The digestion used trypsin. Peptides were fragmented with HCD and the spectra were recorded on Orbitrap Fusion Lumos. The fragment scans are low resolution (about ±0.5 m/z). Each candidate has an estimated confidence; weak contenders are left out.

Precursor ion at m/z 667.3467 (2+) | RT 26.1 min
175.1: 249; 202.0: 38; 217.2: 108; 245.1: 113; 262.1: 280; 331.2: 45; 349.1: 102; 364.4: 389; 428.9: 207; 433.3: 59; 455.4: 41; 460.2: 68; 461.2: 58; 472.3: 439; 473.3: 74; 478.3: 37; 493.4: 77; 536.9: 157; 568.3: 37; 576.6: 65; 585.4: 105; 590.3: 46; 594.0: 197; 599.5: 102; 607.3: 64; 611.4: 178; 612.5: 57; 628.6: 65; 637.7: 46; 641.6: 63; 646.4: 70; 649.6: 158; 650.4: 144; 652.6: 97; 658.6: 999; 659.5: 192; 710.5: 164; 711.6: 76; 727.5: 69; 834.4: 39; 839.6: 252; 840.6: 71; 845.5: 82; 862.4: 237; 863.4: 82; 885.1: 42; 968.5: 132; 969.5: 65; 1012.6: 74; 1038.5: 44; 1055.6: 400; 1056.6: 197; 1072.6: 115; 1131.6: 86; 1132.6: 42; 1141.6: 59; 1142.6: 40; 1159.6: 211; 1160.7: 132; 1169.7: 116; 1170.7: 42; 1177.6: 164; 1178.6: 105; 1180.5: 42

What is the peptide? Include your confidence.
FNSEEVRPISR, probability 0.99

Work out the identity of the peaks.
ion	m/z
y1	175.1
y4	472.3
y6	727.5
y6++	364.4
y7++	428.9
y8++	493.4
y10++	594.0
b3	349.1
b4	478.3
b5	607.3
b7	862.4
b10	1159.6
y4-NH3	455.4
y5-NH3	611.4
y6-NH3	710.5
y7-NH3	839.6
y8-NH3	968.5
b3-H2O	331.2
b4-H2O	460.2
b5-NH3	590.3
b10-H2O	1141.6
a7	834.4
a10	1131.6
b2-NH3 or y2-NH3	245.1
b2 or y2	262.1
y9++ or b9++	536.9
y9-NH3 or b9-NH3	1055.6
y9 or b9	1072.6
prec-H2O++	658.6
y4 13C	473.3
y5-NH3 13C	612.5
y6-NH3 13C	711.6
y7-NH3 13C	840.6
b7 13C	863.4
y8-NH3 13C	969.5
b10 13C	1160.7

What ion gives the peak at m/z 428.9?
The peak at m/z 428.9 is y7++: the last 7 residues (EVRPISR), charge 2+.